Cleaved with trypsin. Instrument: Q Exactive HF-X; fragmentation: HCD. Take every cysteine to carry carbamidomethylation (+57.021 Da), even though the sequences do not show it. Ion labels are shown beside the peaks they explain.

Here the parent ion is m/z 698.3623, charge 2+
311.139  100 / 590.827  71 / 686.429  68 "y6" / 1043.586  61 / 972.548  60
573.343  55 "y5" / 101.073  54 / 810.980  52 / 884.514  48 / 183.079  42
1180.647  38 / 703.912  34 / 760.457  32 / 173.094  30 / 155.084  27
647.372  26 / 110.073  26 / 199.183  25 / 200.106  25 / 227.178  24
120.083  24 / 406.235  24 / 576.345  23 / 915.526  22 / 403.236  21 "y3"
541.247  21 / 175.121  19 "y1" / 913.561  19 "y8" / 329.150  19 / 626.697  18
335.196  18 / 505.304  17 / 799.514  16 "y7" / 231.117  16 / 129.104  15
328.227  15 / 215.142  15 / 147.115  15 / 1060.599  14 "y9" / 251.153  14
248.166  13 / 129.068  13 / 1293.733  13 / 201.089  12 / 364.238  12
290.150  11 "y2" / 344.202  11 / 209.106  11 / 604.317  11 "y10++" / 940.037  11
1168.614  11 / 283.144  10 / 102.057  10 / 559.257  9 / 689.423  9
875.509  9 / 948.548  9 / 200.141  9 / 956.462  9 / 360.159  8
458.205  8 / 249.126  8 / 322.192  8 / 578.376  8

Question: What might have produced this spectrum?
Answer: STM[Oxidation]M[Oxidation]NILGLLDR [0.99]

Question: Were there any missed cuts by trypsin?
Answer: No missed sites.

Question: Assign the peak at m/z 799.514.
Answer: m/z 799.514 corresponds to y7, i.e. the last 7 residues (ILGLLDR), charge 1+.